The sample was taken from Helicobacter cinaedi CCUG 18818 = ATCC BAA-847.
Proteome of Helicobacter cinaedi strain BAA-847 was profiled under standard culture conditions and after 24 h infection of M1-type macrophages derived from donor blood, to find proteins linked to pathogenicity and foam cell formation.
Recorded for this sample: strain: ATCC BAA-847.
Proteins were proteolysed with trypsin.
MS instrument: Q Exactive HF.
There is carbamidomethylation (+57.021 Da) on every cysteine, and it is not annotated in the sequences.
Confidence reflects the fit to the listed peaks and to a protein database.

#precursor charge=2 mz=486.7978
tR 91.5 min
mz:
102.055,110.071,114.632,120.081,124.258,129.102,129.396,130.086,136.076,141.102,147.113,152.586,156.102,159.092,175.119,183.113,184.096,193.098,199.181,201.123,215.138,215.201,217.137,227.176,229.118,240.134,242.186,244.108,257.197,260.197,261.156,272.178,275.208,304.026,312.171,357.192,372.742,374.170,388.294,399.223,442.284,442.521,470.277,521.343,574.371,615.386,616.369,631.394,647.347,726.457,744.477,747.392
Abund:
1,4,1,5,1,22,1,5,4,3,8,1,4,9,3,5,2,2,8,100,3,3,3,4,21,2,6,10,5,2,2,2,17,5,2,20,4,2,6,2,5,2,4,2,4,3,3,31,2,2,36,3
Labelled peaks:
m/z 129.10: y1-H2O
m/z 130.09: y1-NH3
m/z 147.11: y1
m/z 159.09: immonium W
m/z 199.18: internal IL-CO
m/z 201.12: a2
m/z 227.18: internal IL
m/z 229.12: b2
m/z 242.19: internal IK
m/z 244.11: internal GW
m/z 257.20: y2-H2O
m/z 275.21: y2
m/z 357.19: internal LGW
m/z 372.74: y6(2+)
m/z 388.29: y3
m/z 399.22: b4
m/z 470.28: internal ILGW
m/z 574.37: y4
m/z 631.39: y5
m/z 744.48: y6
First choice: DILGWIKK
Certainty: confident
Other possibilities: nothing close
Modifications: none
Molecular formula: C47H77N11O11
Monoisotopic mass: 971.5804 Da
Mass error: +0.7 ppm
Matched intensity: 79%
Bonds covered: 6 of 7
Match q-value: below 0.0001